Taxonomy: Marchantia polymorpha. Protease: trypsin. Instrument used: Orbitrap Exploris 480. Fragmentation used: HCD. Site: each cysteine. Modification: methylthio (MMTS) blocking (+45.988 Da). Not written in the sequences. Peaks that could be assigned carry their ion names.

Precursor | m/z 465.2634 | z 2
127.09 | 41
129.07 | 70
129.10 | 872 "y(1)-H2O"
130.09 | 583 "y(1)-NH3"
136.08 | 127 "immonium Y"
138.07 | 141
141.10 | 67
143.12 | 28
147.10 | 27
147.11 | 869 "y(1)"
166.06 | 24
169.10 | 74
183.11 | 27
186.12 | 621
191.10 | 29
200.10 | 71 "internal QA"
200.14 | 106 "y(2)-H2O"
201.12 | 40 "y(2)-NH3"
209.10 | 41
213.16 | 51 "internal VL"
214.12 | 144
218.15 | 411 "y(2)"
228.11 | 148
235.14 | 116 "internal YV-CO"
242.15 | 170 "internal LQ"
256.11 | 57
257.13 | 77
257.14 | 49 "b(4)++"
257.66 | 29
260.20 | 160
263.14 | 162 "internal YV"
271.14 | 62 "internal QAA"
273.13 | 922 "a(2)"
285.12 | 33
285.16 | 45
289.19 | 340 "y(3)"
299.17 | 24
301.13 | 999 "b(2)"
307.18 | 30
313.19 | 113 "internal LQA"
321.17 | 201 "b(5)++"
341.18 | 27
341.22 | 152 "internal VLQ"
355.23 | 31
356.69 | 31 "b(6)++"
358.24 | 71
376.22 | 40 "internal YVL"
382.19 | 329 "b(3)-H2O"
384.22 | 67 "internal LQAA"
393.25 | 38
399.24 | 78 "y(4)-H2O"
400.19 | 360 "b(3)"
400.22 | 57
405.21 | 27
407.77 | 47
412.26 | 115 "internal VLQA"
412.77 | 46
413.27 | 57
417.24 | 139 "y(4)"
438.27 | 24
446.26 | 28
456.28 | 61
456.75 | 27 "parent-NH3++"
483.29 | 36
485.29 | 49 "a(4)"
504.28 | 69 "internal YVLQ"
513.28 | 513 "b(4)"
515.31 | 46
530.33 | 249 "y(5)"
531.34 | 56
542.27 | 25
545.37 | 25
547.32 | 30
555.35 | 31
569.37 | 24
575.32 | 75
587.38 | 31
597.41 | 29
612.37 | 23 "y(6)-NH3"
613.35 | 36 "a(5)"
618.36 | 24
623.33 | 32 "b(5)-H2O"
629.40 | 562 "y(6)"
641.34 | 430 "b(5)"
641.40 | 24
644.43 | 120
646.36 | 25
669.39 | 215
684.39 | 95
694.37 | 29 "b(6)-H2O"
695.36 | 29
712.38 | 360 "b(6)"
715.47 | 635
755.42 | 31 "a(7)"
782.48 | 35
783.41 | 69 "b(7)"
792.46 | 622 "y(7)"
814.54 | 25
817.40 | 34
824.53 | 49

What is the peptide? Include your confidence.
HYVLQAAK
ID confidence: very strong

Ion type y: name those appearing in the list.
y1, y2, y3, y4, y5, y6 and y7.

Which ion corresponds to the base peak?
m/z 301.13 is labelled b(2), which refers to the first 2 residues (HY), charge 1+.

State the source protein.
pyruvate dehydrogenase (acetyl-transferring) (AXG93_1112s1030, A0A176WAH0), residues 304 to 311.

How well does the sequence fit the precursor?
Theoretical m/z 465.2638; mass error -0.9 ppm.